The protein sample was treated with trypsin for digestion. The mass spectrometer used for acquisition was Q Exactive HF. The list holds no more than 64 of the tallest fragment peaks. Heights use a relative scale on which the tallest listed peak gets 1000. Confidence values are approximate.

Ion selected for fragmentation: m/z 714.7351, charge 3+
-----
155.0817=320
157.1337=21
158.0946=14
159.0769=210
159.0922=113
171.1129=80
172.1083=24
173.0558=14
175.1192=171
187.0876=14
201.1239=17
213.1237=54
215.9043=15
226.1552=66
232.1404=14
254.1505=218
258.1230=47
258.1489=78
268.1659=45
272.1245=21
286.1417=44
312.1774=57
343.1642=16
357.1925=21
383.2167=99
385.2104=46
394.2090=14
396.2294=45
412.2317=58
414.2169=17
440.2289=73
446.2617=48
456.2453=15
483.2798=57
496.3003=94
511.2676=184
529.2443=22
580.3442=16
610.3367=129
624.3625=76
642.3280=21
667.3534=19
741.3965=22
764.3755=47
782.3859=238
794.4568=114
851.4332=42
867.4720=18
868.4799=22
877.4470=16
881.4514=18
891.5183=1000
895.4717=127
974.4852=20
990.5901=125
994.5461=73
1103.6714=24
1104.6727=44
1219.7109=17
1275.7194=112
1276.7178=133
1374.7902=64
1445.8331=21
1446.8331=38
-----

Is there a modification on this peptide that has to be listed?
No, none.

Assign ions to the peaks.
y1+: 175.1192
y2+: 312.1774
y3+: 383.2167
y4+: 496.3003
y5+: 624.3625
y7+: 794.4568
y8+: 891.5183
y8++: 446.2617
y9+: 990.5901
y10+: 1103.6714
y12+: 1275.7194
y13+: 1374.7902
y14+: 1445.8331
b2+: 159.0769
b3+: 258.1489
b9+: 867.4720
y1-NH3+: 158.0946
b5-H2O+: 394.2090
int. PG: 155.0817
int. AV: 171.1129
int. GD: 173.0558
int. GVP: 254.1505
int. WA: 258.1230
int. PGL: 268.1659
int. VGD: 272.1245
int. GDI: 286.1417
int. AVGD: 343.1642
int. VWA: 357.1925
int. VGDI: 385.2104
int. GVWA: 414.2169
int. PGVW: 440.2289
int. PGVWA: 511.2676
int. PGLQLA: 580.3442
int. PGVWAV: 610.3367
W immonium: 159.0922
y12+ iso1: 1276.7178
y14+ iso1: 1446.8331

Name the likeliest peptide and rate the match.
1) TGVPGVWAVGDIVPGLQLAHR [very high, 99%]